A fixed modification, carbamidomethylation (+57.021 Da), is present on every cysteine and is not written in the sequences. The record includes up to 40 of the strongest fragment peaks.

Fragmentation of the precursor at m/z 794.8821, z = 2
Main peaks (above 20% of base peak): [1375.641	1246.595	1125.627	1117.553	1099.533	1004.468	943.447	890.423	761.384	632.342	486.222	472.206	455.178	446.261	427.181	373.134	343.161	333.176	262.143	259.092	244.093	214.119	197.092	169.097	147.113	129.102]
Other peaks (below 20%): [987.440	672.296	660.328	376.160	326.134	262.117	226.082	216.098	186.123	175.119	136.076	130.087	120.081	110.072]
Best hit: VNEEINEEWLADK - 99%
Modifications: none
Elemental formula: C69H105N17O26
Monoisotopic mass: 1587.7417 Da
Error: +5.0 ppm
Explained intensity: 83%
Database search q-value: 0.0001
Marked peaks: 147.113 y1, 262.143 y2, 333.176 y3, 446.261 y4, 632.342 y5, 761.384 y6, 890.423 y7, 1004.468 y8, 1117.553 y9, 1246.595 y10, 1375.641 y11, 214.119 b2, 343.161 b3, 472.206 b4, 129.102 y1-H2O, 130.087 y1-NH3, 987.440 y8-NH3, 1099.533 y9-H2O, 197.092 b2-NH3, 326.134 b3-NH3, 455.178 b4-NH3, 186.123 a2, 216.098 internal-NE-CO, 226.082 internal-NE-H2O, 244.093 internal-NE, 259.092 internal-EE, 373.134 internal-NEE, 486.222 internal-NEEI

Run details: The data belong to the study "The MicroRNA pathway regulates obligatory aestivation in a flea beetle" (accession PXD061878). Taxonomy: Psylliodes chrysocephalus. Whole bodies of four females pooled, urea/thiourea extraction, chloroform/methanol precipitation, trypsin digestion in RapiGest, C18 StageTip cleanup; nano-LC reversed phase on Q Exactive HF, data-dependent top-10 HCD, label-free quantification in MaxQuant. Conditions of this sample: material: whole body, adult females (pool of 4). Protein cleavage by trypsin. Acquired with HCD fragmentation.